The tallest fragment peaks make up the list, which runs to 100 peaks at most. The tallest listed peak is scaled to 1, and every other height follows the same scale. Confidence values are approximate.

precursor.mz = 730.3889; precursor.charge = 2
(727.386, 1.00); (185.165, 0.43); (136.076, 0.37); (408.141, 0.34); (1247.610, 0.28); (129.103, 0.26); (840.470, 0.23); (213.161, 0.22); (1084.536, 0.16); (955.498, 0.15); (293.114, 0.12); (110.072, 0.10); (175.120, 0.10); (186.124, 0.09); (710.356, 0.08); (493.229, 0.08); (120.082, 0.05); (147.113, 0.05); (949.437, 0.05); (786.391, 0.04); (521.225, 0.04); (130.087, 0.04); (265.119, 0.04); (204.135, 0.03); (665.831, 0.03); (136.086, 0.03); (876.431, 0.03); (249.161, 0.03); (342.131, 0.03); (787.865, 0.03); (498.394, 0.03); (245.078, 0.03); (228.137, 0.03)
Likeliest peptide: VIYEDIPNNNIR
Estimated probability: 99%
Modifications: none; Molecular formula: C64H102N18O21; Precursor error: +11.3 ppm; Bonds covered: 6 of 11; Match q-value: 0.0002; Protein's organism: Dictyostelium discoideum; Order not shown by the fragments: V1-I2, P7-I11
Ions assigned: 175.120 [y1] | 727.386 [y6] | 840.470 [y7] | 955.498 [y8] | 1084.536 [y9] | 1247.610 [y10] | 213.161 [b2] | 710.356 [y6-17] | 185.165 [a2] | 228.137 [NI internal] | 245.078 [ED internal] | 265.119 [YE-28 internal] | 293.114 [YE internal] | 408.141 [YED internal] | 521.225 [IYED internal] | 136.076 [Y immonium]

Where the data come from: The sample was sourced from Dictyostelium discoideum. The study identifies the PripA-TbcrA complex acting as a Rab GAP cascade during macropinosome maturation in Dictyostelium. Proteins bound to PripA-GFP were pulled down with anti-GFP beads, separated by SDS-PAGE, and each lane was cut into three slices for LC-MS/MS. The protease used was trypsin. For these measurements the instrument was Q Exactive and fragmentation was done by HCD.